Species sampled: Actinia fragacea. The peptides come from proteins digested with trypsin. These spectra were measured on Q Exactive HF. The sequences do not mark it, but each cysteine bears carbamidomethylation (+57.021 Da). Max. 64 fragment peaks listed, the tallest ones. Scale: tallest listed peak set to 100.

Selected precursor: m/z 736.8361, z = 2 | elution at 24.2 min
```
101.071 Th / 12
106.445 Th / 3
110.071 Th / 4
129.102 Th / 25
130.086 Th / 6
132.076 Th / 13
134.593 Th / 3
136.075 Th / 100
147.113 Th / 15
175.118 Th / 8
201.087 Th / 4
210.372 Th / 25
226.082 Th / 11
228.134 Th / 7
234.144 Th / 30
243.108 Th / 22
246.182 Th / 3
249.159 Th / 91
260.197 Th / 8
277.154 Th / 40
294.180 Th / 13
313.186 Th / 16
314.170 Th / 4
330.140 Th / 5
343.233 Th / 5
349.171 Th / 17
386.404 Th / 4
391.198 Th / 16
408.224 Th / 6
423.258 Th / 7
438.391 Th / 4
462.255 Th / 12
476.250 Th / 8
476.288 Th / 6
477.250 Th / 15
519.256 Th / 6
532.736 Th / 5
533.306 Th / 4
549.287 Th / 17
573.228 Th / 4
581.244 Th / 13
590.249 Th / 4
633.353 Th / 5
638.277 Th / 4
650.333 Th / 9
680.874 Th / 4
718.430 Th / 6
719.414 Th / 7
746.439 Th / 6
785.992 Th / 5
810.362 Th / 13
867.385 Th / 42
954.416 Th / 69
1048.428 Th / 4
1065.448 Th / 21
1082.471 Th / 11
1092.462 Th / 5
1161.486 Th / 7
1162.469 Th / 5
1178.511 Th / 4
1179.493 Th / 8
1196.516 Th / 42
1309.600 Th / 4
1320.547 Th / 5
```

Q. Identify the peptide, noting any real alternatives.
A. YLNQSGCTSLDSK (0.99)

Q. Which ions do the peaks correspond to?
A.
101.071 → Q immonium
129.102 → y1-H2O
130.086 → y1-NH3
136.075 → Y immonium
147.113 → y1
228.134 → int. LN
234.144 → y2
243.108 → int. NQ
249.159 → a2
277.154 → b2
330.140 → int. NQS
349.171 → y3
391.198 → b3
462.255 → y4
519.256 → b4
532.736 → y10-H2O 2+
549.287 → y5
590.249 → y11-NH3 2+
650.333 → y6
810.362 → y7
867.385 → y8
954.416 → y9
1065.448 → y10-NH3
1082.471 → y10
1178.511 → y11-H2O
1179.493 → y11-NH3
1196.516 → y11
1309.600 → y12

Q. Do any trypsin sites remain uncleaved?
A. None were missed.

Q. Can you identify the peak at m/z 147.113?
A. The peak at m/z 147.113 comes from y1, that is, the last residue (K), charge 1+.

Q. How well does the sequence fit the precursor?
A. The expected m/z is 736.8379, making the error -2.5 ppm.